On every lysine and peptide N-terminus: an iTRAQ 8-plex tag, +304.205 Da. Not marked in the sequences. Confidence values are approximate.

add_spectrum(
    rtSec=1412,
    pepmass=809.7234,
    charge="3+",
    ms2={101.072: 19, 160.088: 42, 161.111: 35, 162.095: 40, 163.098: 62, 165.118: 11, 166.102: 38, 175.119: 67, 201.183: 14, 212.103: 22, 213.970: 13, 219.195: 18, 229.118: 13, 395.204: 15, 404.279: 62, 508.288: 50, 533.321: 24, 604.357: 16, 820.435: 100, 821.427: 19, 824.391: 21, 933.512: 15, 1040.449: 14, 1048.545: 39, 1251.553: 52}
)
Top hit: VEATDIDQPNTDNSDIGYR, 0.99
Formula: C94[13C]7H159N28[15N]O40
Calculated mass: 2426.1504 Da
Share of listed intensity explained: 64%
Cleavages seen: 12 of 18
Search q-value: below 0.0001
From protein: Cadherin-1 (A0A3Q1G2U5)
Residues: 262-280
Organism: Acanthochromis polyacanthus
Fragment ions:
- 101.07: Imm-Q
- 175.12: y(1)
- 212.10: internal-PN
- 229.12: internal-DI
- 395.20: y(3)
- 404.28: b(1)
- 508.29: y(4)
- 533.32: b(2)
- 604.36: b(3)
- 820.44: b(5)
- 824.39: y(7)
- 933.51: b(6)
- 1040.45: y(9)
- 1048.55: b(7)
- 1251.55: y(11)

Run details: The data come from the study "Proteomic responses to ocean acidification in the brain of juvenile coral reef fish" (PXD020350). Sample origin: Acanthochromis polyacanthus. The peptides result from digestion with trypsin. The data come from Q Exactive HF.